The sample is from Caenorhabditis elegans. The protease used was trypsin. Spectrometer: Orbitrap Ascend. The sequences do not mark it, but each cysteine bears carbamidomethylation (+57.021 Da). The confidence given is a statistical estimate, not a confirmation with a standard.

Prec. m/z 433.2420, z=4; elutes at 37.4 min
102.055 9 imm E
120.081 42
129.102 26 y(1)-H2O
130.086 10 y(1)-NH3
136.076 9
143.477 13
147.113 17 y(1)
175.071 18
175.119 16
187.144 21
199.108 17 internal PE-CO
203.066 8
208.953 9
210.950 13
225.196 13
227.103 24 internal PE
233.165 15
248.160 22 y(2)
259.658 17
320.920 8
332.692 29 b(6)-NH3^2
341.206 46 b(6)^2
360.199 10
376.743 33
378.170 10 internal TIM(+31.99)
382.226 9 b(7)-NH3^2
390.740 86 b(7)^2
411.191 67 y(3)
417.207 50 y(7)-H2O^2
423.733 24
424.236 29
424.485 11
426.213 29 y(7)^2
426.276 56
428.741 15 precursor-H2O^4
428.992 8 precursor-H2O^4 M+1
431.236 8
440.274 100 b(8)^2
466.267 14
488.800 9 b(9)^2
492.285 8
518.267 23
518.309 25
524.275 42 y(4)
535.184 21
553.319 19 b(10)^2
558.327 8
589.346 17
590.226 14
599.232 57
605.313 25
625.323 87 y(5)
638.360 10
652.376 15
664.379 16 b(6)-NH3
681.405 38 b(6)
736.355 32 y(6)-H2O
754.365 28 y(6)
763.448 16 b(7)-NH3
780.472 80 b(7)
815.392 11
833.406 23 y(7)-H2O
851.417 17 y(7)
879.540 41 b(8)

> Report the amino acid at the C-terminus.
Lysine (K).

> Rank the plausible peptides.
KIRPADVVPETIM(+31.99)TK, probability 90%

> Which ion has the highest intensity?
Peak at m/z 440.274, assigned b(8)^2: the first 8 residues (KIRPADVV), charge 2+.

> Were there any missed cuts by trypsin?
The count is 1, after K1.

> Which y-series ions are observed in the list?
y1, y2, y3, y4, y5, y6 and y7.

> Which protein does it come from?
Condensin complex subunit dpy-26 (dpy-26, G5EGE9), residues 39 to 53.